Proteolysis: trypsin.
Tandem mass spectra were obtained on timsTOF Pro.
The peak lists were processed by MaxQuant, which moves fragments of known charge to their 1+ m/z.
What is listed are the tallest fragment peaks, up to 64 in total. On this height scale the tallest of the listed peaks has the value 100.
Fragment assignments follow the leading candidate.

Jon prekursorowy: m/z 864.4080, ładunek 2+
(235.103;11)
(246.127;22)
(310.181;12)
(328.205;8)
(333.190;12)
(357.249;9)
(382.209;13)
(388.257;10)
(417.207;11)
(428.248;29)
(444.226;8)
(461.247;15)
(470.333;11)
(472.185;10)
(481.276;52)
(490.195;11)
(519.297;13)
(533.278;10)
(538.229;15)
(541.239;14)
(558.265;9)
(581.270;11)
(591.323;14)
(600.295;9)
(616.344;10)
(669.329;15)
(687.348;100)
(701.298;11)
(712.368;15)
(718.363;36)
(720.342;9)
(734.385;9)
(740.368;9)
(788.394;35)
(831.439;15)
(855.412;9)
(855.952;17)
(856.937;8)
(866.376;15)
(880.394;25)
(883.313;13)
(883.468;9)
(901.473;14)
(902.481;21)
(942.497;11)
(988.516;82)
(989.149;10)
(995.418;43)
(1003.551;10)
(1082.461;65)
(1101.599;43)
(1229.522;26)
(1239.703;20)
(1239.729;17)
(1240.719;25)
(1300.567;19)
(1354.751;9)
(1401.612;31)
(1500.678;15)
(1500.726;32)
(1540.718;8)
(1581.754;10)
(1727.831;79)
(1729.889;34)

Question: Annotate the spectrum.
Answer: 388.257 (y3 +LQK) | 519.297 (y4 +M) | 880.394 (y7 +MDD) | 995.418 (y8 +N(+0.98)) | 1082.461 (y9 +S) | 1229.522 (y10 +F) | 1300.567 (y11 +A) | 1401.612 (y12 +T) | 701.298 (y12++) | 1500.678 (y13 +V) | 428.248 (b4) | 310.181 (b3-NH3) | 481.276 (b5-H2O) | 855.412 (p-H2O++)

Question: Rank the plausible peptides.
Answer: NLVTAFSN(+0.98)MDDMLQK (good, 90%)

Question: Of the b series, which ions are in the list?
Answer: b4.

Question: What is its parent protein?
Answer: Collagen alpha-1(XV) chain (COL15A1, P39059), residues 1133 to 1147.